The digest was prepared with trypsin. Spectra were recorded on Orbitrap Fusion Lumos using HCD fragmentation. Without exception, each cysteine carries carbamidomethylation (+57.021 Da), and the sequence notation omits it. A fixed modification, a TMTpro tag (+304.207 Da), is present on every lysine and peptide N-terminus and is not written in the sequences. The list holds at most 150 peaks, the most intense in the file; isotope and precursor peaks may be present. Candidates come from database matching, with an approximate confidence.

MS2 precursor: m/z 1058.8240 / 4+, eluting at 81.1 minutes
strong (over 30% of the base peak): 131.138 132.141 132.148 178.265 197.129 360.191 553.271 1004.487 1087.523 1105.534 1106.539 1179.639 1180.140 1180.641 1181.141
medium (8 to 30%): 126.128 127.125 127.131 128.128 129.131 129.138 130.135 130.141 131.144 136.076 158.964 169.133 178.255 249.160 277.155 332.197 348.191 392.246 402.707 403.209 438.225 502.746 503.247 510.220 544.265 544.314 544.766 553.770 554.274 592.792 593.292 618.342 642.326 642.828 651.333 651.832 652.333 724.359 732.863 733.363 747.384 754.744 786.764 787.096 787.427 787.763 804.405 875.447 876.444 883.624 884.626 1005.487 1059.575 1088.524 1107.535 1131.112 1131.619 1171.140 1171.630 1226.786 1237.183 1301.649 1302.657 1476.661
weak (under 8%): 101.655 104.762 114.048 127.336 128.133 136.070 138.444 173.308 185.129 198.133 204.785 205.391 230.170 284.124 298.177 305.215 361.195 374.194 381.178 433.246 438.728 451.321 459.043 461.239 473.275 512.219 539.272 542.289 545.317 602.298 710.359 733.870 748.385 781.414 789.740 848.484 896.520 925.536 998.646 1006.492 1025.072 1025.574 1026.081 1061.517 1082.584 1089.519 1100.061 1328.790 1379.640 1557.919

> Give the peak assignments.
451.321 y1 +K | 883.624 y2 +K | 998.646 y3 +D | 1557.919 y8 | 896.520 y10^2+ +PH | 1025.072 y13^2+ +AEG | 1082.584 y14^2+ +D | 1131.112 y15^2+ +P | 1179.639 y16^2+ +P | 786.764 y16^3+ | 392.246 b1 +S | 618.342 b3 +PE | 747.384 b4 +E | 804.405 b5 +G | 875.447 b6 +A | 1004.487 b7 +E | 1105.534 b8 +T | 1301.649 b10 +PV | 1087.523 b8-H2O | 284.124 PDA internal | 298.177 TPV internal | 348.191 YLA internal | 360.191 PVY internal | 381.178 PPDA internal | 461.239 TPVY internal | 473.275 PVYL internal | 510.220 PPDAE internal | 544.314 PVYLA internal | 136.076 imm(Y) | 305.215 tag ion | 126.128 reporter ion | 127.125 reporter ion | 127.131 reporter ion | 128.128 reporter ion | 128.133 reporter ion | 129.131 reporter ion | 129.138 reporter ion | 130.135 reporter ion | 130.141 reporter ion | 131.138 reporter ion | 131.144 reporter ion | 132.141 reporter ion | 132.148 reporter ion | 361.195 PVY internal M+1 | 545.317 PVYLA internal M+1 | 748.385 b4 M+1 | 876.444 b6 M+1 | 884.626 y2 M+1 | 1005.487 b7 M+1 | 1006.492 b7 M+2 | 1025.574 y13^2+ M+1 | 1026.081 y13^2+ M+2 | 1088.524 b8-H2O M+1 | 1089.519 b8-H2O M+2 | 1106.539 b8 M+1 | 1107.535 b8 M+2 | 1131.619 y15^2+ M+1 | 1180.140 y16^2+ M+1 | 1180.641 y16^2+ M+2 | 1181.141 y16^2+ M+3 | 1302.657 b10 M+1

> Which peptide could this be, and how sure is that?
1) SPEEGAETPVYLALLPPDAEGPHGQFVQDKK (prob. 99%)

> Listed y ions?
y1, y2, y3, y8, y10, y13, y14, y15 and y16.

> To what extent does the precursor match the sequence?
That is an error of +1.1 ppm, since the calculated m/z is 1058.8228.

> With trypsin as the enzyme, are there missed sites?
1 missed: after K30.

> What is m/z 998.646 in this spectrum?
The peak at m/z 998.646 is assigned to y3, which represents the last 3 residues (DKK), charge 1+.